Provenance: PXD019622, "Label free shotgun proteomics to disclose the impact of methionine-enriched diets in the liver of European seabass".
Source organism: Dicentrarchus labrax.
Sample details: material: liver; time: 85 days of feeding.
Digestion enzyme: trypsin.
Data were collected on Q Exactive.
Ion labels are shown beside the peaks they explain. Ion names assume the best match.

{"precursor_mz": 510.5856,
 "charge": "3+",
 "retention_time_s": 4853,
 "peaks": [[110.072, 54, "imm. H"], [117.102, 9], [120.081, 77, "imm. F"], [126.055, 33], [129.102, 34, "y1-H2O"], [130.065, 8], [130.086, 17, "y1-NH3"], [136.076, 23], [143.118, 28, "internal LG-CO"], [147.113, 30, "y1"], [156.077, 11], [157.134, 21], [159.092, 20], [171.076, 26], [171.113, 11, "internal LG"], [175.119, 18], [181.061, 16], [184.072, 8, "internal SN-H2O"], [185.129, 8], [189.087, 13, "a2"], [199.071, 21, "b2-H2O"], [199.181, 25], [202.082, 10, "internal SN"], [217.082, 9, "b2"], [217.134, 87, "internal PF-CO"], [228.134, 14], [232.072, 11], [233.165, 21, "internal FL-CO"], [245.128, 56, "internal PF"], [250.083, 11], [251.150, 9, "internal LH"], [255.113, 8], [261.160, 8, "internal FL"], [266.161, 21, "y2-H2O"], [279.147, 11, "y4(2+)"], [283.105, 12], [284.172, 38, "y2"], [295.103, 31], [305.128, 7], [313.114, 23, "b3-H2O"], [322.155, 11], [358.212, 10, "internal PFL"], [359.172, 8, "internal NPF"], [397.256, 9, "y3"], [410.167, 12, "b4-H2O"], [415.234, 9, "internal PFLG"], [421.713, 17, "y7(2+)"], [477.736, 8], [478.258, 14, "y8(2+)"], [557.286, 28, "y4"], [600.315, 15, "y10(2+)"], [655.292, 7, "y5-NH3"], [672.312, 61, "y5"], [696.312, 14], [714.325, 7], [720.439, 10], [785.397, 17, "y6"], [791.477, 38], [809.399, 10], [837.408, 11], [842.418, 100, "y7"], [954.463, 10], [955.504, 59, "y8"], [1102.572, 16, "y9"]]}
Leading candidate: ESNPFLGIDC[Carbamidomethyl]LHK (99%)
Modified residues: carbamidomethylation on C10
Monoisotopic mass: 1528.7344 Da
Bond coverage: 11 of 12
Measured neutral mass: 1528.735 Da
Residues the ladder does not order: E1-S2